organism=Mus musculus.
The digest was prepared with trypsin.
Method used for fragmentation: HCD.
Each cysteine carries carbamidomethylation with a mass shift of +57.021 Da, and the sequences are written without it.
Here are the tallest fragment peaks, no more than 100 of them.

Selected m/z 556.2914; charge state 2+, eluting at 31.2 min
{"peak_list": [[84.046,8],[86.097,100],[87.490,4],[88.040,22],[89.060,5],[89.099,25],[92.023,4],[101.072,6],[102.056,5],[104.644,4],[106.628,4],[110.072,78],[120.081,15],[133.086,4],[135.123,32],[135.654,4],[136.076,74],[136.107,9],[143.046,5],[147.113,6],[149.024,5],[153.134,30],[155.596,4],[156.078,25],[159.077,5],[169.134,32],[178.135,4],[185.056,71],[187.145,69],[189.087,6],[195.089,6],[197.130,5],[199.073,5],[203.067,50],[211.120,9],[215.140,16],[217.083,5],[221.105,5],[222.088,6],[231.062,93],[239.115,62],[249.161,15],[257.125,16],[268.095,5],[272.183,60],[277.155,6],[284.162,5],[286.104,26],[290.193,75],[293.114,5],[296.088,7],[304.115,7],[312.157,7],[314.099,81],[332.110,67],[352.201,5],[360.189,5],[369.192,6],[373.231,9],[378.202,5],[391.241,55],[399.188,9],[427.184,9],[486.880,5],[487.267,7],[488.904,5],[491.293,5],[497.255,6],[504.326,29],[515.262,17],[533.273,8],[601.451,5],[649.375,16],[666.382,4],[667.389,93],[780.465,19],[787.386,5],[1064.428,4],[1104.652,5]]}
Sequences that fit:
1. DDTIYLTHK[Label:13C(6)]: very high
Elemental formula: C43[13C]6H76N12O17 | Calculated mass: 1110.5653 Da | Precursor mass error: +2.7 ppm | Share of listed intensity explained: 74% | From protein: Mucin-2 (Muc2, Q80Z19) | Species: Mus musculus | Neutral mass: 1110.568 Da | Order taken from the database: none
Marked peaks:
| m/z | ion |
|---|---|
| 153.134 | y1+ |
| 290.193 | y2+ |
| 391.241 | y3+ |
| 504.326 | y4+ |
| 667.389 | y5+ |
| 231.062 | b2+ |
| 332.110 | b3+ |
| 135.123 | y1-H2O+ |
| 136.107 | y1-NH3+ |
| 272.183 | y2-H2O+ |
| 373.231 | y3-H2O+ |
| 649.375 | y5-H2O+ |
| 314.099 | b3-H2O+ |
| 427.184 | b4-H2O+ |
| 88.040 | a1+ |
| 203.067 | a2+ |
| 304.115 | a3+ |
| 187.145 | TI-CO internal |
| 189.087 | DT-CO internal |
| 197.130 | TI-H2O internal |
| 199.073 | DT-H2O internal |
| 211.120 | TH-CO internal |
| 215.140 | TI internal |
| 217.083 | DT internal |
| 221.105 | TH-H2O internal |
| 239.115 | TH internal |
| 249.161 | IY-CO internal |
| 277.155 | IY internal |
| 352.201 | LTH internal |
| 378.202 | TIY internal |
| 515.262 | YLTH internal |
| 86.097 | Imm-L/I |
| 110.072 | Imm-H |
| 136.076 | Imm-Y |